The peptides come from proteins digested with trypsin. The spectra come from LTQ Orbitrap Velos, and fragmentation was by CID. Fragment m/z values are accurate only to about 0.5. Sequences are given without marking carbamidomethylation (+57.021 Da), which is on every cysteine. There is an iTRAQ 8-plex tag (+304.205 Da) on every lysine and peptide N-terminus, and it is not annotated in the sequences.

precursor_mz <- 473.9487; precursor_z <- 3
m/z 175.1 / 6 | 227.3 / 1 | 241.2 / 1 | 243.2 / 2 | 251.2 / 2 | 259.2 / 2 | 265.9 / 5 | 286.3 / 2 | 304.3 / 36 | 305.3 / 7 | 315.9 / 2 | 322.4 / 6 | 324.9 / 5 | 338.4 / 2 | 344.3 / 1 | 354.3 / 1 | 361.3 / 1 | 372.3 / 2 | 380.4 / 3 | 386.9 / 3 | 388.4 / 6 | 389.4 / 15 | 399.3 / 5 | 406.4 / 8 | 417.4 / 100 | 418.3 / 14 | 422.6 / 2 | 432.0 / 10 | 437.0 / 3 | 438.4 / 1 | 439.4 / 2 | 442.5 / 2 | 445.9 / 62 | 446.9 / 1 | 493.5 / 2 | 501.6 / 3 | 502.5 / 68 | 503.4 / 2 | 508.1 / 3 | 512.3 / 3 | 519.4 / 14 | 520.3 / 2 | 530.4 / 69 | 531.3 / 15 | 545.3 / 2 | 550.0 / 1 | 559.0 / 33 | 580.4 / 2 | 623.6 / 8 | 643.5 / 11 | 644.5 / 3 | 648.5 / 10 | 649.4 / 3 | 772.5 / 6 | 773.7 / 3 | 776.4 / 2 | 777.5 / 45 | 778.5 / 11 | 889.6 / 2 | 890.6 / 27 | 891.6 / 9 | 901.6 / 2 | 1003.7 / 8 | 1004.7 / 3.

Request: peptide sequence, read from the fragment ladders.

Converting the precursor at m/z 473.9487 (3+) to neutral mass gives 1418.824 Da.

Start at 19.018 (water plus a proton) and follow the y series from the C-terminus:
y1 175.1: +156.1 = R
y2 304.3: +129.2 = E
y3 417.4: +113.1 = L/I
y4 530.4: +113.0 = L/I
y5 643.5: +113.1 = L/I
y6 772.5: +129.0 = E
y7 901.6: +129.1 = E
What remains between the final y ion and the whole peptide (MH+)? 518.2 = a gap consistent with D + V, or L/I + T, after taking off the terminal +304.21

In the b series, reading runs from the N-terminus and begins at a proton (1.007):
b1 406.4: +405.4 = T with the terminal +304.21
b2 519.4: +113.0 = L/I
b3 648.5: +129.1 = E
b4 777.5: +129.0 = E
b5 890.6: +113.1 = L/I
b6 1003.7: +113.1 = L/I
Subtract the last b ion from the whole peptide (MH+, less water): 398.1 = a gap (residues unknown)

TLEEILLER is the matched peptide, and its calculated mass is 1418.829 Da. The mass differences alone cannot distinguish L from I.

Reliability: near certain
Fragment assignments: 417.4 y3, 530.4 y4, 502.5 b6²⁺, 445.9 b5²⁺, 777.5 b4, 304.3 y2, 559.0 b7²⁺, 890.6 b5, 531.3 y4 isotope, 389.4 b4²⁺, 519.4 b2, 418.3 y3 isotope, 643.5 y5, 778.5 b4 isotope, 648.5 b3, 891.6 b5 isotope, 1003.7 b6, 623.6 b8²⁺, 406.4 b1, 175.1 y1, 772.5 y6, 322.4 y5²⁺, 399.3 y3-H2O, 265.9 y4²⁺, 380.4 b4-H2O²⁺, 644.5 y5 isotope, 508.1 y8²⁺, 437.0 b5-H2O²⁺, 773.7 y6 isotope, 386.9 y6²⁺, 1004.7 b6 isotope, 649.4 b3 isotope, 520.3 b2 isotope, 493.5 b6-H2O²⁺, 901.6 y7